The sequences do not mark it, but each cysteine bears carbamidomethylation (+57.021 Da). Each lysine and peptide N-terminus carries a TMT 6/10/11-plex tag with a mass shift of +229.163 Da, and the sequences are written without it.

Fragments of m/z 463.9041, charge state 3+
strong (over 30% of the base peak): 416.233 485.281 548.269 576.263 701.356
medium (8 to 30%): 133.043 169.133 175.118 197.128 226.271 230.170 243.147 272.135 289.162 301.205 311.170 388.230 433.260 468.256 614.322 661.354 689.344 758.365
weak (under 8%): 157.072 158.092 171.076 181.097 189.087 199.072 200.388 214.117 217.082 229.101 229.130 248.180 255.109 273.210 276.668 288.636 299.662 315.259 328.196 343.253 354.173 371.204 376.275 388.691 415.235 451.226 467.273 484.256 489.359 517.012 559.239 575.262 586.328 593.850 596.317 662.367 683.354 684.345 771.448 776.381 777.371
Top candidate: ADCISEPVNR (high)
Modifications: only the fixed ones
Formula: C54[13C]4H97N16[15N]O20S
Bonds covered: 9 of 9
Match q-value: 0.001
Source protein: Glycerol-3-phosphate dehydrogenase, mitochondrial (GPD2, P43304)
Species: Homo sapiens
Observed mass: 1388.690 Da
Fragment ions: 175.118 = y1; 289.162 = y2; 388.230 = y3; 485.281 = y4; 243.147 = y4^2+; 614.322 = y5; 701.356 = y6; 301.205 = b1; 416.233 = b2; 576.263 = b3; 689.344 = b4; 776.381 = b5; 158.092 = y1-17; 272.135 = y2-17; 371.204 = y3-17; 467.273 = y4-18; 468.256 = y4-17; 596.317 = y5-18; 683.354 = y6-18; 758.365 = b5-18; 273.210 = a1; 548.269 = a3; 661.354 = a4; 169.133 = internal-PV-28; 189.087 = internal-SE-28; 197.128 = internal-PV; 199.072 = internal-SE-18; 214.117 = internal-VN; 217.082 = internal-SE; 311.170 = internal-PVN; 133.043 = immonium C(cam); 230.170 = tag ion

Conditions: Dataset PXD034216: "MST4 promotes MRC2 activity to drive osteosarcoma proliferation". The sample analysed here came from Homo sapiens. Experimental condition: strain: SaOS-2; material: osteosarcoma cells; tmt mix: MST4 overexpression and empty vector control, three replicates each. Enzyme used for proteolysis: trypsin. Peptides were fragmented with HCD and the spectra were recorded on Orbitrap Fusion.